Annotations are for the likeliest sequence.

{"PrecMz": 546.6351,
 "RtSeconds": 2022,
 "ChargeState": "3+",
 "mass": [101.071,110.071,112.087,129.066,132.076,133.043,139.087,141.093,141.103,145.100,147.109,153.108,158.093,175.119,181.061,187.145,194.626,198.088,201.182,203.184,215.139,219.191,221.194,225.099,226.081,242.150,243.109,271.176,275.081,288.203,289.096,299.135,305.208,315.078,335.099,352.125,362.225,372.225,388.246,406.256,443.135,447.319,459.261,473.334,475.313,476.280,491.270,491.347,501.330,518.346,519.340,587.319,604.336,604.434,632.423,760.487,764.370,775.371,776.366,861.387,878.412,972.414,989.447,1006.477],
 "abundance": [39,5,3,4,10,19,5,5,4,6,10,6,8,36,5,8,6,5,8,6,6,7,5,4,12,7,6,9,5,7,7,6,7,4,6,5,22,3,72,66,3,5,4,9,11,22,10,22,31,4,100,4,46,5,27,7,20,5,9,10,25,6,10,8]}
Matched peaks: 101.071 immonium Q, 112.087 immonium R-NH3, 129.066 int(GA), 133.043 immonium C(cam), 158.093 y1-NH3, 175.119 y1, 187.145 int(TI-CO), 215.139 int(TI), 242.150 int(IQ), 243.109 int(QN), 271.176 y2-NH3, 275.081 int(NC[+57.0215]), 288.203 y2, 289.096 int(C[+57.0215]GA), 372.225 y3-NH3, 406.256 b1, 459.261 y4-NH3, 476.280 y4, 491.347 a2, 501.330 b2-H2O, 519.340 b2, 587.319 y6-NH3, 604.336 y6, 604.434 a3, 632.423 b3, 760.487 b4, 764.370 y7, 861.387 y8-NH3, 878.412 y8, 989.447 y9-NH3, 1006.477 y9
Best match: [+304.2054]-TLIQNC[+57.0215]GASTIR
Probability: 0.99
Other possibilities: n/a
Modified residues: an iTRAQ 8-plex tag on the N-terminus and carbamidomethylation on C6 | Molecular formula: C61[13C]7H120N21[15N]O22S | Calculated monoisotopic mass: 1636.8873 Da | Error: -2.4 ppm | Share of listed intensity explained: 66% | Precursor neutral mass: 1636.883 Da | Order not shown by the fragments: G7-A8, S9-T10

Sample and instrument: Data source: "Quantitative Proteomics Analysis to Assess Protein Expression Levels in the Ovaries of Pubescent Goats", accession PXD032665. This sample is of Capra hircus origin. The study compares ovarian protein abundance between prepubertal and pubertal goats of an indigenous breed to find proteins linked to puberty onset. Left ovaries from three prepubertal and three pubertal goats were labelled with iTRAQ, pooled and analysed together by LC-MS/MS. Recorded for this sample: strain: Anhui white goat; material: ovary; itraq mix: prepubertal and pubertal ovaries. The digesting enzyme was trypsin. Data acquired on Q Exactive HF.